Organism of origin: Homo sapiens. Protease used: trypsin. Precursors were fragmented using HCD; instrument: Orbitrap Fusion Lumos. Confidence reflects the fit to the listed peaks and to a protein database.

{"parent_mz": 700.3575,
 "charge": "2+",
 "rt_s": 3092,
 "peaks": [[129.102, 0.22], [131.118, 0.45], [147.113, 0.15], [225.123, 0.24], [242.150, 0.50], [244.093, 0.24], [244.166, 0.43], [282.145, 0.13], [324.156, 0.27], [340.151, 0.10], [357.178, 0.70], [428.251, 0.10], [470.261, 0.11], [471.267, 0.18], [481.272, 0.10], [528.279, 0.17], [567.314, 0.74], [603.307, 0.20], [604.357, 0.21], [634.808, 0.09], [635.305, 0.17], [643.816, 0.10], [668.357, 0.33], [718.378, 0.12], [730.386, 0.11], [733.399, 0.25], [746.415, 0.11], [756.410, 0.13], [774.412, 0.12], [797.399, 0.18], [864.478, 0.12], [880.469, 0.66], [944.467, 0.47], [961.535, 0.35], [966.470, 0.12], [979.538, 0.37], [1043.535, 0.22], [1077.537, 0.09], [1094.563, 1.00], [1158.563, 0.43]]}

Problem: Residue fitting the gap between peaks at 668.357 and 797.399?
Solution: Peak-to-peak difference 129.042; matches glutamate (E), residue mass 129.043.

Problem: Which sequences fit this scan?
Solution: LQDVFEM(ox)RFAK (confident, 99%)

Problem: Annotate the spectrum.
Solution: 129.102 is y1-H2O | 147.113 is y1 | 225.123 is b2-NH3 | 242.150 is b2 | 340.151 is b3-NH3 | 357.178 is b3 | 604.357 is y5-CH4SO | 634.808 is y10-H2O++ | 635.305 is y10-NH3++ | 643.816 is y10++ | 668.357 is y5 | 733.399 is y6-CH4SO | 797.399 is y6 | 880.469 is y7-CH4SO | 944.467 is y7 | 979.538 is y8-CH4SO | 1043.535 is y8 | 1094.563 is y9-CH4SO | 1158.563 is y9

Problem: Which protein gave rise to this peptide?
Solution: Bromodomain-containing protein 4 (BRD4, O60885), residues 446 to 456; it is shared, with other genes numbering 1.

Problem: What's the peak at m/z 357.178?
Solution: The ion observed at m/z 357.178 is b3. It represents the first 3 residues (LQD), charge 1+.